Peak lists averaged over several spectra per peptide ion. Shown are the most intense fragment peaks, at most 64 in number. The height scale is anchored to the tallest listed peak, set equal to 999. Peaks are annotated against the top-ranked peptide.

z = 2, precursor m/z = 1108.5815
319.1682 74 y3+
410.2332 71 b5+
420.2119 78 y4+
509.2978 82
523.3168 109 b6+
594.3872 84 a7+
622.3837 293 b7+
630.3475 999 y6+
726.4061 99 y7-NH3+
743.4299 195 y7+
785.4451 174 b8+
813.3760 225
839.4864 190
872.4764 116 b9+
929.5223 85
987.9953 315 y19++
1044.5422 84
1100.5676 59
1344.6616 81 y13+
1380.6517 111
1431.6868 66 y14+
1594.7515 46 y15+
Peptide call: AGIPALVYSGDQDSVIPLTGSR, 99%
Molecular formula: C97H158N26O33
Intensity explained: 77%
Bond coverage: 10 of 21
Residues the ladder does not order: A1-I3, P4-A5, G10-V15, P17-L18, G20-R22

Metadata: The origin of the sample is Zea mays. Frag. method: CID.